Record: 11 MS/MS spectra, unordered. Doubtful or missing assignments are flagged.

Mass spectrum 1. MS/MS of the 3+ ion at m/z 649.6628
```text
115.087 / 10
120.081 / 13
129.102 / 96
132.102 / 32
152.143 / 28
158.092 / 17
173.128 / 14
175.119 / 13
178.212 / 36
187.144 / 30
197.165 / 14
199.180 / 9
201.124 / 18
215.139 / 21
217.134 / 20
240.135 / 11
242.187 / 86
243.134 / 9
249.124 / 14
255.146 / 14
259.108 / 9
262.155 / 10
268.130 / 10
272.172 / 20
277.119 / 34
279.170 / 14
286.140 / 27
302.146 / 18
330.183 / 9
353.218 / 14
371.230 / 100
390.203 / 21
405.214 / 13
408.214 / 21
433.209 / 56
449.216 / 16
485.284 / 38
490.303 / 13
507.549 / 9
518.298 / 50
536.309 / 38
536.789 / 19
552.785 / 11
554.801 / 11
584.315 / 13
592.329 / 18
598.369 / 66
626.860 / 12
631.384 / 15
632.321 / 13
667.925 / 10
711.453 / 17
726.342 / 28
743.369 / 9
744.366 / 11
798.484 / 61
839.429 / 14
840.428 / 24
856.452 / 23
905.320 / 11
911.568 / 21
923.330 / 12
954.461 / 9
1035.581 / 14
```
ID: unknown

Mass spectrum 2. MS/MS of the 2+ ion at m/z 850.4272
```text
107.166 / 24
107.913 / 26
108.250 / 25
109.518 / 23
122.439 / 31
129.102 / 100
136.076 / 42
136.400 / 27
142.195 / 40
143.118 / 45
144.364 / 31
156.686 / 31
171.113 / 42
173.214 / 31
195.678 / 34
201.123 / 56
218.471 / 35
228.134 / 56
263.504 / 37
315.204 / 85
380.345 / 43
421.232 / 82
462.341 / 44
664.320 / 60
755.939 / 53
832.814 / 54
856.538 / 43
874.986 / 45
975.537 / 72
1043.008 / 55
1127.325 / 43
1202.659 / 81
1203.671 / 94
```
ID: no peptide assigned

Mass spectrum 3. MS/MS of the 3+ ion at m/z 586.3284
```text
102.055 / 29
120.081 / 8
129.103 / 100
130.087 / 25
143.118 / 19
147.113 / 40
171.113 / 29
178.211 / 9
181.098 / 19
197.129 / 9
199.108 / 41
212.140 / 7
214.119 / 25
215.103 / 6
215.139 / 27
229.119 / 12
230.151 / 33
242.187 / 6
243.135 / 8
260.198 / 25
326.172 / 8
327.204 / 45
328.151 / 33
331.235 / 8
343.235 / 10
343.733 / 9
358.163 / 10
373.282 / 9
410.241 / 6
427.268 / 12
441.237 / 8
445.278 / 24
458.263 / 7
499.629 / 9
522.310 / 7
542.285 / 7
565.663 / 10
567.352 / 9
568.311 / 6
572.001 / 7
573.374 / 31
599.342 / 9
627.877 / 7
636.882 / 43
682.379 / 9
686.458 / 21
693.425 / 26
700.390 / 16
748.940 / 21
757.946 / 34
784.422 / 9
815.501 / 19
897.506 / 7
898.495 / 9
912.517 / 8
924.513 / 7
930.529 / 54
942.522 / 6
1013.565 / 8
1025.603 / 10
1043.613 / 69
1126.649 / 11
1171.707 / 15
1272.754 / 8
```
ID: not identified

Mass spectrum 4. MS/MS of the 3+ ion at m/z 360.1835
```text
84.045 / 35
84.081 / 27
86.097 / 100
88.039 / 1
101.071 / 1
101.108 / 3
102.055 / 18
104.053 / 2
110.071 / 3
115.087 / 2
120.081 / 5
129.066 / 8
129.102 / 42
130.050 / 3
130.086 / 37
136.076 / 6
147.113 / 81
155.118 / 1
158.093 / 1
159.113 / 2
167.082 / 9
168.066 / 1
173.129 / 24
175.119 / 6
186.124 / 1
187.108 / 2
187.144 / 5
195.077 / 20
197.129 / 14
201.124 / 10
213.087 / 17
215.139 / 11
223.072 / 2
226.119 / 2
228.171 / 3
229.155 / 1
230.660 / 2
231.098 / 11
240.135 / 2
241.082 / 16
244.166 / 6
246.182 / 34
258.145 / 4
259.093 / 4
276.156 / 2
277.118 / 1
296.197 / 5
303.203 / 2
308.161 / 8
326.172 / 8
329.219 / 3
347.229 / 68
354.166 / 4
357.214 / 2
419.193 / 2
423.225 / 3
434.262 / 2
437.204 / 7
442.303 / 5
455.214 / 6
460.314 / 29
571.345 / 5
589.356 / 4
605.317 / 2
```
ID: unassigned

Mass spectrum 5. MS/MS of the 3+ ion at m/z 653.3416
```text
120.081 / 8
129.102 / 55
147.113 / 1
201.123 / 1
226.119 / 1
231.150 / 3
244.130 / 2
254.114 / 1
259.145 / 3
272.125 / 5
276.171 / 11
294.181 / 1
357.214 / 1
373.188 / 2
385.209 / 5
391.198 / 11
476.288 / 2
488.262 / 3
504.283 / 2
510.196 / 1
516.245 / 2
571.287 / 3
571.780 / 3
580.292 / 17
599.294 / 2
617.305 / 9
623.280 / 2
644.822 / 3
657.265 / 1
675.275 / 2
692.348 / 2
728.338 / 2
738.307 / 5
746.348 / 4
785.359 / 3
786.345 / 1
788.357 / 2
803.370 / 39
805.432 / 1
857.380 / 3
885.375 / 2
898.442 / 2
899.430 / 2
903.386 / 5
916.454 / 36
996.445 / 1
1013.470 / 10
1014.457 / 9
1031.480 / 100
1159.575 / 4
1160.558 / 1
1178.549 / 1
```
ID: no reliable match

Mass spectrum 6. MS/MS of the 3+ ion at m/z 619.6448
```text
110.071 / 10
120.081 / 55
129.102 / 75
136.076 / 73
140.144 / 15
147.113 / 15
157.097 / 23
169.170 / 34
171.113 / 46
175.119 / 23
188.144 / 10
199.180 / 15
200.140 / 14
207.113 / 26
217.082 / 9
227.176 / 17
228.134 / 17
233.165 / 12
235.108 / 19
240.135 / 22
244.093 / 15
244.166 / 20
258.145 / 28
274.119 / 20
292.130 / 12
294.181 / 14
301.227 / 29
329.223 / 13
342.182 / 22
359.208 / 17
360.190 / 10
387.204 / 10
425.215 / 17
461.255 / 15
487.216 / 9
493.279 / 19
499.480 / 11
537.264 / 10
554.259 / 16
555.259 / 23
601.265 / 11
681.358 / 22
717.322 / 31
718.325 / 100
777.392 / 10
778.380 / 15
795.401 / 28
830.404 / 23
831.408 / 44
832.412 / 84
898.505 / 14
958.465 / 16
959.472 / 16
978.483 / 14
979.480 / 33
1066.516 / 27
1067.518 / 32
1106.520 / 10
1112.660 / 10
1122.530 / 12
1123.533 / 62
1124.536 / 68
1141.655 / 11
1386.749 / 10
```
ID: unassigned

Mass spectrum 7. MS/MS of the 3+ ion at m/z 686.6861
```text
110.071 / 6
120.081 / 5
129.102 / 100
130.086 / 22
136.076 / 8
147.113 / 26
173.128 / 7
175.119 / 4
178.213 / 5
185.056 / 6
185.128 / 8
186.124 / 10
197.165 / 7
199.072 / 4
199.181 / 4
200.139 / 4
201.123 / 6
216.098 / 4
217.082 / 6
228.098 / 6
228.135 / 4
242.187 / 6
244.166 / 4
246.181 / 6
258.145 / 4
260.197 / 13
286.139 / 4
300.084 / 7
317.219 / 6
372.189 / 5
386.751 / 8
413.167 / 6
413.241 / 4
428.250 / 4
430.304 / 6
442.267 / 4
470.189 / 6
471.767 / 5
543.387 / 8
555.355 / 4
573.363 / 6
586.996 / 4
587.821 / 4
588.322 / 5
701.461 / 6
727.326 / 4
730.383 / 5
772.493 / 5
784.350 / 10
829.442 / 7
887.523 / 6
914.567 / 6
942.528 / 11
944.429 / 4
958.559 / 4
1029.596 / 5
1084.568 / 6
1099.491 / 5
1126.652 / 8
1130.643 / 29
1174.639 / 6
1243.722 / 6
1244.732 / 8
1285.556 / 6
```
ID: unassigned

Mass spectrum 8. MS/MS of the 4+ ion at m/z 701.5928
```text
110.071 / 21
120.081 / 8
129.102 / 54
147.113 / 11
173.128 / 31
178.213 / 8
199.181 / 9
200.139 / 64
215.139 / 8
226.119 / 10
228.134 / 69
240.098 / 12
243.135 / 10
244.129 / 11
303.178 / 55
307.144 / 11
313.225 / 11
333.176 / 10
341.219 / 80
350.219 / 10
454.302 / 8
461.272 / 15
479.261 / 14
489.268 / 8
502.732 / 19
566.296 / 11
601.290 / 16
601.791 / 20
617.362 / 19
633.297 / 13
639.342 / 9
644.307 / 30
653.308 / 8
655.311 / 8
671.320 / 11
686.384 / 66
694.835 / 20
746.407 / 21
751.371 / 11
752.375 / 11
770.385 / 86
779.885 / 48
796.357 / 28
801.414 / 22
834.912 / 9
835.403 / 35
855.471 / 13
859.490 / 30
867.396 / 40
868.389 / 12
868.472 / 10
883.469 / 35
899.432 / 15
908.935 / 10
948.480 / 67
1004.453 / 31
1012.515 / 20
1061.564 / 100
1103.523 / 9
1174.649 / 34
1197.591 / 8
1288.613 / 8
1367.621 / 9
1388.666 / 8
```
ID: unknown

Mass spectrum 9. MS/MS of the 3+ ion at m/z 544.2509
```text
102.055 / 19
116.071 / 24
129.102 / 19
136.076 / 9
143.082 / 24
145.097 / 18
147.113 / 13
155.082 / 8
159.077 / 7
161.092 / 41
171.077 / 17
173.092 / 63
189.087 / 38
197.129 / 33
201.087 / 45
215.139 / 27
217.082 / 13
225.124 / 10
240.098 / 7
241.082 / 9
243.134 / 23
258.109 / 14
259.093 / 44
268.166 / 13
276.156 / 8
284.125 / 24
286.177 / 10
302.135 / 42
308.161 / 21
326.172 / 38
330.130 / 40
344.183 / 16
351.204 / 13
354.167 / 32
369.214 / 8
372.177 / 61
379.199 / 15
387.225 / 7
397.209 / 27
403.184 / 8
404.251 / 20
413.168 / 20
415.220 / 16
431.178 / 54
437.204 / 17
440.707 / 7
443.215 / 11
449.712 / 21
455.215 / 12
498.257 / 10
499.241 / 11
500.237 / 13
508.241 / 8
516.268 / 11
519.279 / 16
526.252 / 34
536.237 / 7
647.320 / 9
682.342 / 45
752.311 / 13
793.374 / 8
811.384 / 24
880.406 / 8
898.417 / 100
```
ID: no reliable match

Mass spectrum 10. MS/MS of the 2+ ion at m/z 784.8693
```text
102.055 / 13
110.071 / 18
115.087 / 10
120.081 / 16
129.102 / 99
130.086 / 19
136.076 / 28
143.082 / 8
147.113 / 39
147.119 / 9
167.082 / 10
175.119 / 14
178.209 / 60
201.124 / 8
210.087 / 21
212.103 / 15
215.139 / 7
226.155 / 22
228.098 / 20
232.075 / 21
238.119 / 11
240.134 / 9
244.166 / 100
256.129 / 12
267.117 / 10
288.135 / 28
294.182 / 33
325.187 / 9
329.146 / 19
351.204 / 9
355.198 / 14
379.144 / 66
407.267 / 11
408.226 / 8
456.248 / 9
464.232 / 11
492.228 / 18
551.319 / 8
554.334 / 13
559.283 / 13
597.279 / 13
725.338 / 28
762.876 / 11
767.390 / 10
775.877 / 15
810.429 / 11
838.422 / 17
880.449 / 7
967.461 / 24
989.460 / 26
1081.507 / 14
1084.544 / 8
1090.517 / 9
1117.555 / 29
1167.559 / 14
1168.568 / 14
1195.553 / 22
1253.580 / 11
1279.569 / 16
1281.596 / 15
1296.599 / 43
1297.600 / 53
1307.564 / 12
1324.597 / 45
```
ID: no confident match

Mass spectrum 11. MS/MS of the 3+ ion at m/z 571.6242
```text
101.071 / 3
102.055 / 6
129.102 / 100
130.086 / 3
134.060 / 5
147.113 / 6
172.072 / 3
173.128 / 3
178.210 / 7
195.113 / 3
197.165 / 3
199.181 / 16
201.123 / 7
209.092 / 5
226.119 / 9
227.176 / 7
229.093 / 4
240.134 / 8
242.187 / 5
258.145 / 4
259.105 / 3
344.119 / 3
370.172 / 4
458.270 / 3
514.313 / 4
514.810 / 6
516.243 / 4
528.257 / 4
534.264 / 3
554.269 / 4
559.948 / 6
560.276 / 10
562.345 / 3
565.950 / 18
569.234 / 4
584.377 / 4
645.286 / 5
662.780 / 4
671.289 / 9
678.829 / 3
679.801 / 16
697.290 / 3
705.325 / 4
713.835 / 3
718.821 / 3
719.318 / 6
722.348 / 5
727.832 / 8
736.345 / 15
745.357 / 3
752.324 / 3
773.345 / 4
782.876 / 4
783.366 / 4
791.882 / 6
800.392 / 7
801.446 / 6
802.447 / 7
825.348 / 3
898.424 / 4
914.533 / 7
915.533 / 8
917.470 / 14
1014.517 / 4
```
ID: no peptide assigned

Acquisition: Taxonomy: Borreliella burgdorferi.